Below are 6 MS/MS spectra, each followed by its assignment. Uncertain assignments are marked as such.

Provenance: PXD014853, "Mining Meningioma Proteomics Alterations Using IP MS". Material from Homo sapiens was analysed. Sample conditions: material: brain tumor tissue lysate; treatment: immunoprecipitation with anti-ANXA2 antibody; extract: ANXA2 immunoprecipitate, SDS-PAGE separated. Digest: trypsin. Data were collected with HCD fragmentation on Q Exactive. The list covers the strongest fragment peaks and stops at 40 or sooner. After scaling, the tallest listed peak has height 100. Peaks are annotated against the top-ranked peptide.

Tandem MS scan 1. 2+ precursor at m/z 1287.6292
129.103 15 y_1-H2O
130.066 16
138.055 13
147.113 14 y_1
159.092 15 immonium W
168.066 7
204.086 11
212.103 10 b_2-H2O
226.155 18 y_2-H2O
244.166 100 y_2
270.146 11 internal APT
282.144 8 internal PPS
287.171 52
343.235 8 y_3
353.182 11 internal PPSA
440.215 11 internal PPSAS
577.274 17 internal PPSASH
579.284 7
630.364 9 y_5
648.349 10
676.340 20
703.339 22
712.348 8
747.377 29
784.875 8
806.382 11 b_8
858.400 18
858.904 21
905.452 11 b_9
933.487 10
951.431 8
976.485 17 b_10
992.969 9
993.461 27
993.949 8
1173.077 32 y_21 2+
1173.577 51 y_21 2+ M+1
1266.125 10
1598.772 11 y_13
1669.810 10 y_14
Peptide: (+43.01)-SVPPSASHVAPTETFTYEWTVPK
Conf.: very low
Lower-ranked matches: nothing close

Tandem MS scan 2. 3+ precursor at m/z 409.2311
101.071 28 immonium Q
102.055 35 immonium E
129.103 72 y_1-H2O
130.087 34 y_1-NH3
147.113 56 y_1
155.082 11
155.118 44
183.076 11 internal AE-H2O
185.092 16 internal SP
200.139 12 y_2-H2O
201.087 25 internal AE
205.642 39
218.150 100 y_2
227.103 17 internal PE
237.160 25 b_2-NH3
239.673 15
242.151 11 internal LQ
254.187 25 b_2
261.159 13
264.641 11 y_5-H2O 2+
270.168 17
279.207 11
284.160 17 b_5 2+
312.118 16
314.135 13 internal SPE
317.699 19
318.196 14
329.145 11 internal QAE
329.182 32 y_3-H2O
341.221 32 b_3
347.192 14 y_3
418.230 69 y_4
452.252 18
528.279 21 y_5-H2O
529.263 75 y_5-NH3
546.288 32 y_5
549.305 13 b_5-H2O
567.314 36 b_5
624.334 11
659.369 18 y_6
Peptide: (+26.02)-VKSPELQAEAK
Conf.: fairly high
Lower-ranked matches: nothing close
Precursor error: +0.1 ppm
Intensity explained: 79%
Protein's organism: Homo sapiens

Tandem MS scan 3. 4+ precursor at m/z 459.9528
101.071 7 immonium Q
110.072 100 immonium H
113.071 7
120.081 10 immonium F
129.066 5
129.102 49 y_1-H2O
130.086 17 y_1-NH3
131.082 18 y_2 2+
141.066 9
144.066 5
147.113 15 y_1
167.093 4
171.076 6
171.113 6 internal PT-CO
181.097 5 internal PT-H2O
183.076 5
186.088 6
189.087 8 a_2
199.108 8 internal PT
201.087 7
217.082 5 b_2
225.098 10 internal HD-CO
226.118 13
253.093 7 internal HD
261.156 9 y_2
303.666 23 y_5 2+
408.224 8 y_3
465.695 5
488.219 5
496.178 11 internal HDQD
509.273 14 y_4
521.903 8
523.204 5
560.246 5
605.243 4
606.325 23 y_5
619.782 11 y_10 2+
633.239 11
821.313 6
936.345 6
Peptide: TDTSH(+57.02)HDQDHPTFNK
Conf.: low
Lower-ranked matches: (+57.02)-TDTSHHDQDHPTFNK, very low; TDTSHHDQDH(+57.02)PTFNK, very low; TDTSHH(+57.02)DQDHPTFNK, very low
Same sequence; the site is what is uncertain.

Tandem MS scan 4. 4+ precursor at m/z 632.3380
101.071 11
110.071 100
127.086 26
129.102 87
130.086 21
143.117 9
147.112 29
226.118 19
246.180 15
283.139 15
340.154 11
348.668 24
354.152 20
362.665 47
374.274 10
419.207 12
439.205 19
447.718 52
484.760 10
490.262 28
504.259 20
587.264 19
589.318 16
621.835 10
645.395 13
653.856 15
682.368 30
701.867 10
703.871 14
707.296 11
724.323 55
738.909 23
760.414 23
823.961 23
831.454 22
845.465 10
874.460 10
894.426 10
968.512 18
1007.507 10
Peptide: unassigned

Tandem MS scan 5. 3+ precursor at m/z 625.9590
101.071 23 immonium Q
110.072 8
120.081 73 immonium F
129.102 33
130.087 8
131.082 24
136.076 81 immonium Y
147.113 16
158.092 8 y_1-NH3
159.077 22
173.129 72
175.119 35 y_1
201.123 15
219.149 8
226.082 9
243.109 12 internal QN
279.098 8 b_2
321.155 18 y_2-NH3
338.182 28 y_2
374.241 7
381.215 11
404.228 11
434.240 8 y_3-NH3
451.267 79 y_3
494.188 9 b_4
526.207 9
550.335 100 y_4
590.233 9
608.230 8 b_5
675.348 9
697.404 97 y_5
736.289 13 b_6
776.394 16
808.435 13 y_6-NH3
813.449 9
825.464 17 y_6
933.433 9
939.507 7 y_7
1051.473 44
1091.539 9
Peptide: YN(+0.98)SQNQSNNQFVLYR
Conf.: high
Lower-ranked matches: nothing close
Precursor error: +0.2 ppm
Intensity explained: 64%
Protein's organism: Homo sapiens

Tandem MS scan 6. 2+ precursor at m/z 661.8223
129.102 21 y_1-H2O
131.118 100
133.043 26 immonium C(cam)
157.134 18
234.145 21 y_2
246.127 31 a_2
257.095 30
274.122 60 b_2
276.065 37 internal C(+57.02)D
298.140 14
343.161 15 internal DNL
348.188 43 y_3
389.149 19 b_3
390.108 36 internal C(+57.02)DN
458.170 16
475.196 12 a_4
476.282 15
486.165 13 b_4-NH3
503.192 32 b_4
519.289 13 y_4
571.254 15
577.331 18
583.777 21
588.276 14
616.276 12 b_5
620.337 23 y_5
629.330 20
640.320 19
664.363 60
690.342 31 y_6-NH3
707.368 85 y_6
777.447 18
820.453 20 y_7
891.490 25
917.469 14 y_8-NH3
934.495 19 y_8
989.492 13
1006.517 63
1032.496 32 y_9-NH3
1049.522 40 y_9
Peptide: LC(+57.02)DNLSTK(+43.01)NSK
Conf.: fairly high
Lower-ranked matches: nothing close
Precursor error: +0.3 ppm
Intensity explained: 58%